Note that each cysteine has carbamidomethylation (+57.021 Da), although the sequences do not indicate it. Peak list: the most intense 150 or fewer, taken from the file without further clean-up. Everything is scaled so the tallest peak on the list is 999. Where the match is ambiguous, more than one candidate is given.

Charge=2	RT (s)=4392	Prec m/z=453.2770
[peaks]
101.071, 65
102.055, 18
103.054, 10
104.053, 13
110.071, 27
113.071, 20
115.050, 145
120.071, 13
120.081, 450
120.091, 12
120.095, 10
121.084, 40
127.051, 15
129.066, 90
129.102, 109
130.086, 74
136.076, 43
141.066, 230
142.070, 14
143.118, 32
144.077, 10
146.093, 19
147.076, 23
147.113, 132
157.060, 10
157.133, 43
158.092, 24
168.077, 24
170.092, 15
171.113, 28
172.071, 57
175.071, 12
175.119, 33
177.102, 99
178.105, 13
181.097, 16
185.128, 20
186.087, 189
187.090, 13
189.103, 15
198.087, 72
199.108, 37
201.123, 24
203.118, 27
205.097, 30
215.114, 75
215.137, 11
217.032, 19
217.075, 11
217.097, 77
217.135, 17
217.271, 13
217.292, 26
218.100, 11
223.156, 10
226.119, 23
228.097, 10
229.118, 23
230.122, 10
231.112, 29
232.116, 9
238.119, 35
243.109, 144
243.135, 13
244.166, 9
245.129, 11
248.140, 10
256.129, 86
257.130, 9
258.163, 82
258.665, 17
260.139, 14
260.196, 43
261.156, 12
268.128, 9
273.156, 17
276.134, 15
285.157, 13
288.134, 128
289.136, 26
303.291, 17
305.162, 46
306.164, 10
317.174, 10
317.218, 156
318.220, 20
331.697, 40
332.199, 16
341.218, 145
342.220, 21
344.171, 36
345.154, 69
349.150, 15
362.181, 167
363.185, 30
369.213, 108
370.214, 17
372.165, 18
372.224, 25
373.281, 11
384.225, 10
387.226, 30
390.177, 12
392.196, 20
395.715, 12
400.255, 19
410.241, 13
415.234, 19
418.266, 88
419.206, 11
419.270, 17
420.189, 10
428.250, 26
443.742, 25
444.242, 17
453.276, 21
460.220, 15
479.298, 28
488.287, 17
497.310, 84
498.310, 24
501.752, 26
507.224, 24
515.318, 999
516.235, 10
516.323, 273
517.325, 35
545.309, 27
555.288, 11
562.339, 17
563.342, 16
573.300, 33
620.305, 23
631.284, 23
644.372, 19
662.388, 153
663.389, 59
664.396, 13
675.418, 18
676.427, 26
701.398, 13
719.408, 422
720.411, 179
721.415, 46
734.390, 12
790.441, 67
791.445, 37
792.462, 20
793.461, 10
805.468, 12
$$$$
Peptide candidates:
#1 QGVFTLLK (80%)
Precursor neutral mass: 904.539 Da
Interpreted peaks: 101.071 (a1), 120.081 (immonium F), 121.084 (immonium F M+1), 129.102 (y1-H2O), 130.086 (y1-NH3), 147.113 (y1), 158.092 (a2), 168.077 (b2-H2O), 186.087 (b2), 187.090 (b2 M+1), 260.196 (y2), 268.128 (b3-NH3), 285.157 (b3), 373.281 (y3), 453.276 (precursor++), 516.235 (b5-NH3)
Probably co-isolated: GGAGFPTGLK/2 at m/z 452.75, with 115.050 (b2), 243.109 (b4), 317.218 (y3), 390.177 (b5), 418.266 (y4), 515.318 (y5), 662.388 (y6), 719.408 (y7), 790.441 (y8)

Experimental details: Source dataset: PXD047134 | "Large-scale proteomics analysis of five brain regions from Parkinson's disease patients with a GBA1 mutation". Organism: Homo sapiens. Experimental condition: material: brain tissue; clinical group: idiopathic Parkinson's disease. Enzymatic digestion was performed using trypsin. Run on Q Exactive HF, fragmented with HCD.